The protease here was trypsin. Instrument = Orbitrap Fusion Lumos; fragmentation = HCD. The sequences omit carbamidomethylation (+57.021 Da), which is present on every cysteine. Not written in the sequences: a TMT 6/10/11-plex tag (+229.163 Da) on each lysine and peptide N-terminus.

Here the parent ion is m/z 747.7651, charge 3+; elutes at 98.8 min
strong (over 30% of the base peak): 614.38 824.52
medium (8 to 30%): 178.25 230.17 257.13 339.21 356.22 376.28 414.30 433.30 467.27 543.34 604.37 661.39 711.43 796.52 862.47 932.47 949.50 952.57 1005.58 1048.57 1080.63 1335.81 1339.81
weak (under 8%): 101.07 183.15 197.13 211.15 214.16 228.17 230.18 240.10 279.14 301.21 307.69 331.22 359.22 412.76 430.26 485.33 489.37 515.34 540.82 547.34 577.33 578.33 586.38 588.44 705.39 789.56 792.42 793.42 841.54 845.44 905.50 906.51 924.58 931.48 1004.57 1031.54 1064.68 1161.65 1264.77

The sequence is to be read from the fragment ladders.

Since the precursor at m/z 747.7651 has charge 3+, its neutral mass is 2240.273 Da.

The y ions, taken from the C-terminus, build up from water plus a proton (19.018):
y1 376.28: +357.26 = K(+229.16)
y2 433.30: +57.02 = G
y3 547.34: +114.04 = N
y4 604.37: +57.03 = G
y5 661.39: +57.02 = G
y7 862.47: +201.08 = possibly N + S (order not shown)
y8 949.50: +87.03 = S
y9 1048.57: +99.07 = V
y10 1161.65: +113.08 = L/I
Last y -> MH+ (whole peptide): 1079.63 = a gap, not read here

b series, reading in from the N-terminus, initial value a proton (1.007):
b1 301.21: +300.20 = A with the terminal +229.16
b2 414.30: +113.09 = L/I
b3 543.34: +129.04 = E
b4 614.38: +71.04 = A
b5 711.43: +97.05 = P
b6 824.52: +113.09 = L/I
b7 952.57: +128.05 = Q
b8 1080.63: +128.06 = Q

Result: ALEAPLQQLVS[201.08]GGNGK, incomplete where a mass is shown. L stands for leucine or isoleucine, which have the same mass.

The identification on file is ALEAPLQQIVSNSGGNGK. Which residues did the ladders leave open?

201.08 = NS (calculated 201.075)
The whole peptide comes to 2240.253 Da, against 2240.273 measured.

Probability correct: 99%
Labelled peaks: imm(Q) 101.07, int PL-CO 183.15, int PL 211.15, tag ion 230.17, int QQ 257.13, b1 301.21, int PLQ 339.21, y1 376.28, b2 414.30, y2 433.30, int PLQQ 467.27, a3 515.34, b3 543.34, y3 547.34, a4 586.38, y4 604.37, b4 614.38, y5 661.39, b5 711.43, a6 796.52, b6 824.52, y7-NH3 845.44, y7 862.47, y16-H2O 2+ 905.50, a7 924.58, y8-H2O 931.48, y8-NH3 932.47, y8 949.50, b7 952.57, y9-NH3 1031.54, y9 1048.57, b8 1080.63, y10 1161.65